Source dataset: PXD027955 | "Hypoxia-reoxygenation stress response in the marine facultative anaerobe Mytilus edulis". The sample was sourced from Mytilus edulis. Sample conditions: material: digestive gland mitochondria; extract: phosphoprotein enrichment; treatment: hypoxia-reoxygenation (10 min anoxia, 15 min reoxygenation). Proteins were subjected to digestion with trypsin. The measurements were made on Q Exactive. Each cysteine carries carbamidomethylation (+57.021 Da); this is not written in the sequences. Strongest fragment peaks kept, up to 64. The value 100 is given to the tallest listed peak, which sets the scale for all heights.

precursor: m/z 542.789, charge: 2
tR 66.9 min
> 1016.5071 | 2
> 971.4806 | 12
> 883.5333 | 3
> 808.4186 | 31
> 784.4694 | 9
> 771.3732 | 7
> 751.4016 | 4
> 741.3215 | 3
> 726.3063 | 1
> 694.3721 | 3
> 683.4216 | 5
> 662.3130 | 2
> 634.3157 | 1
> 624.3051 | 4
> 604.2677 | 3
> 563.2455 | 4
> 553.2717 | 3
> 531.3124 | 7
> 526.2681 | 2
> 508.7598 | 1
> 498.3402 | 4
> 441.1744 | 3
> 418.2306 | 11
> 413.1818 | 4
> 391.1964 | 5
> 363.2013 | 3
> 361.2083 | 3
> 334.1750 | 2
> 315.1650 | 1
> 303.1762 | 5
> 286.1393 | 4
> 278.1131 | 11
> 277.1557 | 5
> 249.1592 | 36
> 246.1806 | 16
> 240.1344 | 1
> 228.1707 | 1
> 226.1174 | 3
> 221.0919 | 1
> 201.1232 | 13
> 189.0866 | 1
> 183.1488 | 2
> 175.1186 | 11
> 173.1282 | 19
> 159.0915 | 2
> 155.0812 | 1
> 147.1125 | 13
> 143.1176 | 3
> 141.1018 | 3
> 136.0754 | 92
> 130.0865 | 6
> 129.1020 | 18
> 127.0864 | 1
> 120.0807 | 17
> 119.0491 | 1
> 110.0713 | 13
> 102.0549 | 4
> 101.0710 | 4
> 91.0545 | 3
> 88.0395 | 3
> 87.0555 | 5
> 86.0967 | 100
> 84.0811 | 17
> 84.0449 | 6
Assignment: IYGGYIGDVK (confident, 99%)
PTMs: none | Molecular formula: C51H77N11O15 | Bond coverage: 9 of 9 | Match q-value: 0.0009 | Protein: THD domain-containing protein (MEDL_58070, A0A8S3UIX5) | Position in protein: 64-73 | Species: Mytilus edulis | Precursor neutral mass: 1083.563 Da | Order not fixed by the main ion series: none
Explained peaks: [(84.0811, "imm. K-NH3"), (86.0967, "imm. L/I"), (88.0395, "imm. D"), (129.1020, "y1-H2O"), (130.0865, "y1-NH3"), (136.0754, "imm. Y"), (147.1125, "y1"), (221.0919, "internal-YG"), (228.1707, "y2-H2O"), (246.1806, "y2"), (249.1592, "a2"), (277.1557, "b2"), (278.1131, "internal-YGG"), (286.1393, "internal-IGD"), (334.1750, "b3"), (361.2083, "y3"), (363.2013, "a4"), (391.1964, "b4"), (418.2306, "y4"), (441.1744, "internal-YGGY"), (531.3124, "y5"), (694.3721, "y6"), (751.4016, "y7"), (808.4186, "y8"), (971.4806, "y9")]